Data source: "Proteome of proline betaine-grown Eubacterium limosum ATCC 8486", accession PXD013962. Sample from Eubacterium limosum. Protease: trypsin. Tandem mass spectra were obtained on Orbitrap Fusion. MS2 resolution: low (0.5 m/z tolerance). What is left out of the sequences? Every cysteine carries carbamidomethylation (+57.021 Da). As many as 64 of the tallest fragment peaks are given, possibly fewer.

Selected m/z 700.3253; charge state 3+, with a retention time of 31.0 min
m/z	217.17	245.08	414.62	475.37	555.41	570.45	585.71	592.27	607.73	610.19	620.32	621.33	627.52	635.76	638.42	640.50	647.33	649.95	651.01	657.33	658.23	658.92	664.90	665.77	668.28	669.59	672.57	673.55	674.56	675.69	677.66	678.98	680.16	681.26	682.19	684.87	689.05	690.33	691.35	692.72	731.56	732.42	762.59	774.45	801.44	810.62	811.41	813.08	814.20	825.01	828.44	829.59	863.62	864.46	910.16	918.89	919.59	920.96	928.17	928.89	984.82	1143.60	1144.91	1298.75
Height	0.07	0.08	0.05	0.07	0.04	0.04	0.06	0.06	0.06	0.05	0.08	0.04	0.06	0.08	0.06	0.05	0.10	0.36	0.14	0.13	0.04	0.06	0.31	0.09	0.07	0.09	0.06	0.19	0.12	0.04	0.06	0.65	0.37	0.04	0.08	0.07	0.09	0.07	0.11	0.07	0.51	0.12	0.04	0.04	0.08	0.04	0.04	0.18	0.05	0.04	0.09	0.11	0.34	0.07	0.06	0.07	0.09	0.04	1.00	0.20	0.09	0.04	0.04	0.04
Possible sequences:
#1 MIETYYPEMIPHLSSCK (0.99)
Molecular formula: C93H143N21O28S3; Monoisotopic mass: 2097.9574 Da; Bond coverage: 8 of 16; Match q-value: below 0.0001; Residues whose order the peaks leave open: P7-I10, H12-K17
Annotated peaks: 828.44 is y7, 1298.75 is y11, 649.95 is y11(2+), 813.08 is y13(2+), 863.62 is y14(2+), 928.17 is y15(2+), 984.82 is y16(2+), 245.08 is b2, 475.37 is b4, 638.42 is b5, 801.44 is b6, 684.87 is b11(2+), 811.41 is y7-NH3, 620.32 is b5-H2O, 217.17 is a2, 731.56 is y12(2+) or y6, 621.33 is b5-H2O iso1